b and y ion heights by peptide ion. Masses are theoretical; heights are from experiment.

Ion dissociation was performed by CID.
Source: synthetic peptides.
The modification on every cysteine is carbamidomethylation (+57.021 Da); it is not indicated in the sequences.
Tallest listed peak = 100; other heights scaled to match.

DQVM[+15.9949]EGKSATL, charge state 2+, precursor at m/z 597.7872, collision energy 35
<peaks>
(233.150 18) "y2"
(244.093 17) "b2"
(304.187 1) "y3"
(343.161 9) "b3"
(353.193 2) "y7++"
(391.219 4) "y4"
(426.710 21) "y8++"
(446.197 2) "b8++"
(476.244 18) "y9++"
(481.716 10) "b9++"
(490.197 18) "b4"
(519.314 7) "y5"
(532.240 100) "b10++"
(540.274 3) "y10++"
(576.335 21) "y6"
(619.239 10) "b5"
(676.261 7) "b6"
(705.378 14) "y7"
(804.356 13) "b7"
(852.413 29) "y8"
(891.388 5) "b8"
(951.482 22) "y9"
(962.425 53) "b9"
(1063.472 7) "b10"
</peaks>

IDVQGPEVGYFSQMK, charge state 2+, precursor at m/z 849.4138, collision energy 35
<peaks>
(278.153 2) "y2"
(328.187 6) "b3"
(406.212 2) "y3"
(456.245 11) "b4"
(493.244 14) "y4"
(513.267 10) "b5"
(593.284 4) "y10++"
(610.320 2) "b6"
(621.795 5) "y11++"
(640.312 22) "y5"
(685.824 41) "y12++"
(735.358 46) "y13++"
(739.362 7) "b7"
(792.872 6) "y14++"
(803.376 13) "y6"
(838.430 21) "b8"
(860.397 89) "y7"
(895.452 5) "b9"
(959.466 16) "y8"
(1058.515 8) "b10"
(1088.508 2) "y9"
(1185.561 56) "y10"
(1205.584 9) "b11"
(1242.582 100) "y11"
(1292.616 2) "b12"
(1370.641 7) "y12"
(1420.674 5) "b13"
(1551.715 4) "b14"
</peaks>

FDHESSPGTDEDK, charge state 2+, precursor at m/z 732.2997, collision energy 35
<peaks>
(262.140 5) "y2"
(263.103 5) "b2"
(391.182 11) "y3"
(400.162 5) "b3"
(479.699 3) "b9++"
(506.209 3) "y4"
(529.204 18) "b4"
(601.733 100) "b11++"
(616.236 8) "b5"
(659.247 13) "b12++"
(703.268 11) "b6"
(761.331 8) "y7"
(935.395 13) "y9"
(1064.438 5) "y10"
(1073.417 24) "b10"
(1201.497 29) "y11"
(1202.460 16) "b11"
(1317.487 5) "b12"
</peaks>

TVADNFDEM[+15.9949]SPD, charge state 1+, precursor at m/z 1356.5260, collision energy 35
<peaks>
(465.165 2) "y4"
(594.208 3) "y5"
(648.299 7) "b6"
(709.234 8) "y6"
(763.326 16) "b7"
(856.303 14) "y7"
(892.368 14) "b8"
(970.346 18) "y8"
(1039.404 33) "b9"
(1085.373 12) "y9"
(1126.436 100) "b10"
(1156.410 46) "y10"
(1223.489 8) "b11"
</peaks>

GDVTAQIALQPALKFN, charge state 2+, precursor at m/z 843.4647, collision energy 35
<peaks>
(280.129 14) "y2"
(373.172 2) "b4"
(408.224 31) "y3"
(444.209 4) "b5"
(465.774 2) "y8++"
(501.293 1) "y9++"
(521.308 7) "y4"
(557.835 6) "y10++"
(572.267 6) "b6"
(592.345 3) "y5"
(621.864 4) "y11++"
(657.382 4) "y12++"
(685.352 29) "b7"
(689.398 100) "y6"
(703.904 22) "b14++"
(707.906 8) "y13++"
(756.389 18) "b8"
(757.440 9) "y14++"
(777.438 69) "b15++"
(817.457 24) "y7"
(869.473 44) "b9"
(930.541 12) "y8"
(997.531 95) "b10"
(1001.578 16) "y9"
(1094.584 5) "b11"
(1114.662 8) "y10"
(1165.621 13) "b12"
(1242.720 6) "y11"
(1278.705 60) "b13"
(1313.758 2) "y12"
(1406.800 33) "b14"
(1513.874 1) "y14"
</peaks>

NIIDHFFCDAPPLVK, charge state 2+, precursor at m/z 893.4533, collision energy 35
<peaks>
(341.218 2) "b3"
(359.265 1) "y3"
(450.236 2) "y8++"
(456.318 15) "y4"
(553.371 64) "y5"
(593.304 15) "b5"
(617.271 3) "b10++"
(624.408 100) "y6"
(665.834 19) "y11++"
(714.324 12) "b12++"
(723.348 18) "y12++"
(739.435 9) "y7"
(740.373 31) "b6"
(770.866 15) "b13++"
(779.890 36) "y13++"
(820.401 10) "b14++"
(836.432 4) "y14++"
(887.441 2) "b7"
(899.466 5) "y8"
(1046.534 41) "y9"
(1047.472 33) "b8"
(1162.499 86) "b9"
(1193.602 35) "y10"
(1233.536 72) "b10"
(1330.589 18) "b11"
(1427.641 1) "b12"
(1445.688 18) "y12"
(1540.725 7) "b13"
(1558.772 4) "y13"
(1639.794 6) "b14"
</peaks>

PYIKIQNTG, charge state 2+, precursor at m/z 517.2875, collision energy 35
<peaks>
(177.087 5) "y2"
(261.123 58) "b2"
(291.130 8) "y3"
(372.226 3) "b6++"
(374.207 25) "b3"
(419.188 8) "y4"
(429.248 8) "b7++"
(468.761 2) "y8++"
(479.771 32) "b8++"
(502.302 16) "b4"
(532.273 5) "y5"
(615.386 14) "b5"
(660.367 41) "y6"
(743.445 29) "b6"
(773.452 100) "y7"
(857.488 12) "b7"
(936.515 19) "y8"
</peaks>

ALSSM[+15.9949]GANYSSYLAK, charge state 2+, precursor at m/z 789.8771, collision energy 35
<peaks>
(272.160 3) "b3"
(331.234 13) "y3"
(494.297 14) "y4"
(506.228 9) "b5"
(563.249 3) "b6"
(581.329 24) "y5"
(610.784 25) "y11++"
(634.286 7) "b7"
(654.300 51) "y12++"
(668.361 56) "y6"
(697.816 68) "y13++"
(748.329 16) "b8"
(754.359 5) "y14++"
(831.425 41) "y7"
(911.393 17) "b9"
(945.468 64) "y8"
(998.425 7) "b10"
(1016.505 21) "y9"
(1073.526 100) "y10"
(1085.457 4) "b11"
(1220.562 24) "y11"
(1248.520 9) "b12"
(1307.594 14) "y12"
(1361.604 12) "b13"
(1394.626 15) "y13"
(1432.641 10) "b14"
</peaks>

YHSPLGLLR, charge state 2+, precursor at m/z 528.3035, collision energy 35
<peaks>
(301.130 67) "b2"
(388.162 22) "b3"
(446.772 17) "y8++"
(458.309 1) "y4"
(668.445 62) "y6"
(755.477 100) "y7"
(881.488 1) "b8"
</peaks>